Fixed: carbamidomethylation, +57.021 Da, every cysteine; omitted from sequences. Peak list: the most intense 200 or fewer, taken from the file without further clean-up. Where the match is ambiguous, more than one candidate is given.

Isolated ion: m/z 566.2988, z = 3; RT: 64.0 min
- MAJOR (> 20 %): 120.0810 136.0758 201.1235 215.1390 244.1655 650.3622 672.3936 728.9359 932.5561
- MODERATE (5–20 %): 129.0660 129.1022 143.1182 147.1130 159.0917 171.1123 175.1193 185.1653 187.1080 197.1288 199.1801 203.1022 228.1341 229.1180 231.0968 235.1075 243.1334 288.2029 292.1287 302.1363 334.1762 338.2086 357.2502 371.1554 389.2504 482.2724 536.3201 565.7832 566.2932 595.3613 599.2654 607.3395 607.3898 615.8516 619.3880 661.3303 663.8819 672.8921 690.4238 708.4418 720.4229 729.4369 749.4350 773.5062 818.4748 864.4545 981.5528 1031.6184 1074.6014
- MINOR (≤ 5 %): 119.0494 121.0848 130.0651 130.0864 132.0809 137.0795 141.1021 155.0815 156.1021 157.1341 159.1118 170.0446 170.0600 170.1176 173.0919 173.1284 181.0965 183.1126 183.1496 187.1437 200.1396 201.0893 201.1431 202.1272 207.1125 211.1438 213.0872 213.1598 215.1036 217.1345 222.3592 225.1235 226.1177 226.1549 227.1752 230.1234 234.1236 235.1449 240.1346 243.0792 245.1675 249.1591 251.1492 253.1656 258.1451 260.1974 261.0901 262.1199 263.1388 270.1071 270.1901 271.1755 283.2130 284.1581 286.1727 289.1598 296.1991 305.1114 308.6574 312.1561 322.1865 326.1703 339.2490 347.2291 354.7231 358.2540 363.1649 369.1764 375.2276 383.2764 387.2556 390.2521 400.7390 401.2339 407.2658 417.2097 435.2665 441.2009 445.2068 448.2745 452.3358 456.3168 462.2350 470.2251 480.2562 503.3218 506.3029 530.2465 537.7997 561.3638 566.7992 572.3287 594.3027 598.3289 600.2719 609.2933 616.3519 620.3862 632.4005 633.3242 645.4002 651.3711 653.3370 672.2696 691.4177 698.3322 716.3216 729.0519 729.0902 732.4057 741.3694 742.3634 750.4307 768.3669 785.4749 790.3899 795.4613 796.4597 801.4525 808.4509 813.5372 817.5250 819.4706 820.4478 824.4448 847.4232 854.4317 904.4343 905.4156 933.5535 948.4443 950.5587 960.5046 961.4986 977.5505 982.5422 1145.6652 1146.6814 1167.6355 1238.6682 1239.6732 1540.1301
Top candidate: DITEASVYQAYVLPK
Match confidence: 0.99
Calculated mass: 1695.8720 Da
Mass error: +1.5 ppm
Cleavages seen: 11 of 14
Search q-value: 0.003
Protein's organism: Psylliodes chrysocephalus
Precursor neutral mass: 1695.875 Da
Residues the ladder does not order: D1-I2, T3-E4, S6-V7
Annotation: [(201.1235, "a(2)"), (136.0758, "imm. Y"), (244.1655, "y(2)"), (690.4238, "y(6)"), (229.1180, "b(2)"), (129.1022, "y(1)-H2O"), (357.2502, "y(3)"), (147.1130, "y(1)"), (619.3880, "y(5)"), (818.4748, "y(7)"), (302.1363, "internal TEA"), (981.5528, "y(8)"), (334.1762, "internal AYV"), (599.2654, "b(6)-H2O"), (226.1549, "y(2)-H2O"), (202.1272, "a(2) 13C"), (130.0864, "y(1)-NH3"), (698.3322, "b(7)-H2O"), (137.0795, "imm. Y 13C"), (363.1649, "internal YQA"), (456.3168, "y(4)"), (801.4525, "y(7)-NH3"), (240.1346, "internal ASV-H2O"), (462.2350, "internal VYQA"), (245.1675, "y(2) 13C"), (620.3862, "y(5) 13C"), (530.2465, "b(5)"), (1167.6355, "y(10)"), (258.1451, "internal ASV"), (358.2540, "y(3) 13C"), (1238.6682, "y(11)"), (401.2339, "y(7)-NH3++"), (600.2719, "b(6)-H2O 13C"), (1239.6732, "y(11) 13C"), (441.2009, "b(4)-H2O"), (312.1561, "b(3)-H2O"), (230.1234, "b(2) 13C")]
Likely co-fragmented peptide: EILLRPIDVNFTIR, charge 3, m/z 567.00; its peaks: y(1) 175.1193, b(2) 243.1334, y(2) 288.2029, y(3) 389.2504, y(4) 536.3201, y(5) 650.3622, y(6) 749.4350, y(7) 864.4545, y(9) 1074.6014

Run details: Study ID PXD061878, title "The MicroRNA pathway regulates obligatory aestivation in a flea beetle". The biological source of the sample is Psylliodes chrysocephalus. Experimental condition: material: whole body, adult females (pool of 4). Proteins were digested with trypsin. MS2 spectra: HCD, acquired on Q Exactive.